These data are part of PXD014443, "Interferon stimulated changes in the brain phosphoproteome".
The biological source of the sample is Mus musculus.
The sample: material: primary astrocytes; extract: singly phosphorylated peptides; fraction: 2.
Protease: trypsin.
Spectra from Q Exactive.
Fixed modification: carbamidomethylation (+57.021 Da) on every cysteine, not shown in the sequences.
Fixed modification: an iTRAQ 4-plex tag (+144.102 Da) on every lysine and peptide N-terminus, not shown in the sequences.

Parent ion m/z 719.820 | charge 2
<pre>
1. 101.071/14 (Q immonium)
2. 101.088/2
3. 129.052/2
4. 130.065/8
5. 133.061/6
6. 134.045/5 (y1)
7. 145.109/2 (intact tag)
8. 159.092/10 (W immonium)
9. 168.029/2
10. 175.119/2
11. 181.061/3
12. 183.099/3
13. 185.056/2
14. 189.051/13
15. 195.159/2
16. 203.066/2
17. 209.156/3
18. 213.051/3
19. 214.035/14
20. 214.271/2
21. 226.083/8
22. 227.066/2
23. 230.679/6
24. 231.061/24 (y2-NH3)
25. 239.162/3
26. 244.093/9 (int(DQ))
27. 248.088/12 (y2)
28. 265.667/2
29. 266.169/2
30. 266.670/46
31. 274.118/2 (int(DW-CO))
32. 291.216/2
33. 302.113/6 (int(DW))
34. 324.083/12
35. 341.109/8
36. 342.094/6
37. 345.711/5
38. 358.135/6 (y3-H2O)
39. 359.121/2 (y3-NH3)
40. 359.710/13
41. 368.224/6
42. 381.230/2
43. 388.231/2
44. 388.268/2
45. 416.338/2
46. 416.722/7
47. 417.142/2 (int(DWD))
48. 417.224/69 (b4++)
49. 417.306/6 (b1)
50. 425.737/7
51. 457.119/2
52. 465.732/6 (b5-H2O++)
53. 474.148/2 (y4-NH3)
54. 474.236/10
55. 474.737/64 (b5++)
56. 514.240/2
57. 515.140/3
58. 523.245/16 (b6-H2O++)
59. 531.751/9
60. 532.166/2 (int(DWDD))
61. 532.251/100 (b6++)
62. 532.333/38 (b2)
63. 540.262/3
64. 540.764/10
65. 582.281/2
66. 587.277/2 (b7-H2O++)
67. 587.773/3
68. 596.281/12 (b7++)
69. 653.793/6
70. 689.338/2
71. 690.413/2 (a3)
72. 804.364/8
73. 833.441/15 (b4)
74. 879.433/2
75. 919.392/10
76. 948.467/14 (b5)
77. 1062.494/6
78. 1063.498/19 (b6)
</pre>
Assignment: KDWDDDQND
Conf.: 0.99
Alternatives: -
Mods: only the fixed ones
Formula: C54[13C]6H87N15[15N]2O24
Explained intensity: 61%
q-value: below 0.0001